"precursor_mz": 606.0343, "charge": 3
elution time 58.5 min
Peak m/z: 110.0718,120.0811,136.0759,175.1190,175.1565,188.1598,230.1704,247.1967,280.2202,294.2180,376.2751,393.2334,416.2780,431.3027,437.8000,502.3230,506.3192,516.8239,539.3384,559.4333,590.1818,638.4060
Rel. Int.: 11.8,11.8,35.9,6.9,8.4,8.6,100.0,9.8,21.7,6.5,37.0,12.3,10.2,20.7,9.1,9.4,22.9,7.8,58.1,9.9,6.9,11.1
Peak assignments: 230.1704 intact tag | 539.3384 y2+ | 376.2751 y1+ | 136.0759 imm(Y) | 120.0811 imm(F) | 638.4060 y3+ | 416.2780 b3++ | 559.4333 a1+ | 294.2180 b1++
Candidates, best first:
1) [TMT6plex]-K[TMT6plex]PFAEFVYK[TMT6plex] - high
Molecular formula: C81[13C]12H141N14[15N]3O19
Theoretical neutral mass: 1815.0903 Da
Precursor mass error: -5.1 ppm
Intensity explained: 64%
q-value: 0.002
From protein: Dihydropyrimidinase (dpys, B1H1J6)
Protein positions: 462-470
Organism: Danio rerio
Measured neutral mass: 1815.081 Da

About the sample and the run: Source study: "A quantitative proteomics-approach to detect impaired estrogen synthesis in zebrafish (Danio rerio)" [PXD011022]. The material is from Danio rerio. Zebrafish were exposed for 21 days to the aromatase inhibitor fadrozole at 0, 0.1, 1 and 10 µg/L in a fish short-term reproduction assay to link aromatase inhibition with reproductive effects. Liver and gonad proteomes of each sex were quantified by TMT-6plex, with the dose groups and replicates pooled into one multiplexed run per tissue. Sample conditions: material: liver; time: 21 days exposure. Digestion protease: trypsin. Instrument = Q Exactive.